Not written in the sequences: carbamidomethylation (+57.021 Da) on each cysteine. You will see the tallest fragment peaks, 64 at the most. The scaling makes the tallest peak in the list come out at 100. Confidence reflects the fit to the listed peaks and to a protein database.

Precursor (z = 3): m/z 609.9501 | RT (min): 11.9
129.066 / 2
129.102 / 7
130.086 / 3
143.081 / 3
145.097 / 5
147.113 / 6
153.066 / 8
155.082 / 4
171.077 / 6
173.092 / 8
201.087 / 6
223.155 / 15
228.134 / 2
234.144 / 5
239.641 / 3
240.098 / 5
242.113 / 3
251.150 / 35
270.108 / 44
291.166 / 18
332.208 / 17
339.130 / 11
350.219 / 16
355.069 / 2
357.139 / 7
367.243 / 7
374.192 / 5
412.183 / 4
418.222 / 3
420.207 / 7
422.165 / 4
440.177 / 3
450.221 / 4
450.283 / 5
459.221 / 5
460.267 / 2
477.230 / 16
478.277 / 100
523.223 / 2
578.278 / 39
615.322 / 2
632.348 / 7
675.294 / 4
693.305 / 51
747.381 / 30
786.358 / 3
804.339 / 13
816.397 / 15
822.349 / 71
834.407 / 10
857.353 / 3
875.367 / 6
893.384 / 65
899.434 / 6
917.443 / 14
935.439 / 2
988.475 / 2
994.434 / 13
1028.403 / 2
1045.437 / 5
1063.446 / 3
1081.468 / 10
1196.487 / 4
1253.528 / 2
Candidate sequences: {"HLVQPGDSTAEDTGEGSK": "99%"}
Modified residues: none
Monoisotopic mass: 1826.8282 Da
Precursor mass error: +0.1 ppm
Share of listed intensity explained: 88%
Source protein: Amino acid transporter transmembrane domain-containing protein (SMACR_02631, A0A8S9A628)
Neutral mass: 1826.828 Da
Annotated peaks: 129.102 y(1)-H2O+, 130.086 y(1)-NH3+, 145.097 TA-CO internal, 147.113 y(1)+, 155.082 PG internal, 173.092 TA internal, 201.087 AE internal, 223.155 a(2)+, 228.134 VQ internal, 234.144 y(2)+, 239.641 b(4)++, 251.150 b(2)+, 270.108 PGD internal, 291.166 y(3)+, 332.208 b(3)-H2O+, 350.219 b(3)+, 357.139 PGDS internal, 374.192 b(7)++, 420.207 y(4)+, 450.283 a(4)+, 459.221 y(5)-H2O+, 460.267 b(4)-H2O+, 477.230 y(5)+, 478.277 b(4)+, 578.278 y(6)+, 615.322 b(6)-NH3+, 632.348 b(6)+, 675.294 y(7)-H2O+, 693.305 y(7)+, 747.381 b(7)+, 804.339 y(8)-H2O+, 816.397 b(8)-H2O+, 822.349 y(8)+, 834.407 b(8)+, 875.367 y(9)-H2O+, 893.384 y(9)+, 917.443 b(9)-H2O+, 988.475 b(10)-H2O+, 994.434 y(10)+, 1063.446 y(11)-H2O+, 1081.468 y(11)+, 1196.487 y(12)+

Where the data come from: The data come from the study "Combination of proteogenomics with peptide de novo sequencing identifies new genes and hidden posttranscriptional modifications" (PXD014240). The sample was sourced from Sordaria macrospora. Conditions of this sample: strain: R19027 (wild type); genotype: wild type; genome: PRJNA391581; material: mycelium; time: 7 days; medium: BMM liquid medium; method: trypsin digestion, pH 8. Enzyme: trypsin.